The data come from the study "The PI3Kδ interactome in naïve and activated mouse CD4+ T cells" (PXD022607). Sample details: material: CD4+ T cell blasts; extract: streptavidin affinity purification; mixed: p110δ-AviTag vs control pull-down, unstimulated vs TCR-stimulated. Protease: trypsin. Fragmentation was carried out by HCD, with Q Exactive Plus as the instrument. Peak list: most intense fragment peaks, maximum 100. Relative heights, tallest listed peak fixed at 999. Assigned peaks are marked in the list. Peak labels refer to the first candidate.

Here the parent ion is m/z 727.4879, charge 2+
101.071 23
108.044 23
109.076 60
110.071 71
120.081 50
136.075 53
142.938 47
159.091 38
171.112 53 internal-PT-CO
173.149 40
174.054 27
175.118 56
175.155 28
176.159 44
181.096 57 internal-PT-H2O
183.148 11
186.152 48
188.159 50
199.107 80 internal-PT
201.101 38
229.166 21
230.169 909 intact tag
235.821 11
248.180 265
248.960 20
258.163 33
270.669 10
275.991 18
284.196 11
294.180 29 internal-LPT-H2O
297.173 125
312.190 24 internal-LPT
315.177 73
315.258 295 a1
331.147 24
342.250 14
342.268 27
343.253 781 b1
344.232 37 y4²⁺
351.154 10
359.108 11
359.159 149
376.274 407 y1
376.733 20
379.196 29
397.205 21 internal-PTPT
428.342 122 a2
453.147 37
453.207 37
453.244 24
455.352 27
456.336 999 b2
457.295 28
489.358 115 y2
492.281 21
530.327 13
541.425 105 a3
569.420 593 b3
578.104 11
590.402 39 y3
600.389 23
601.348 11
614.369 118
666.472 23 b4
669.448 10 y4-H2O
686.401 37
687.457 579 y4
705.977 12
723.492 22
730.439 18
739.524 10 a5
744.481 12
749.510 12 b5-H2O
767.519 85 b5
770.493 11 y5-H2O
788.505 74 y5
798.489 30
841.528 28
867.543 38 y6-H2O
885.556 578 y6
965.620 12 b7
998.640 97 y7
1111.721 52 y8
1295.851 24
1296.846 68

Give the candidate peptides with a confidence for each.
* [TMT6plex]-LLLPTPTIK[TMT6plex], 0.99

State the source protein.
Cell division cycle and apoptosis regulator protein 1 (Ccar1, Q8CH18), residues 1000 to 1008.

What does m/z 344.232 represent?
mz=344.232; ion=y4²⁺; description=the last 4 residues (PTIK), charge 2+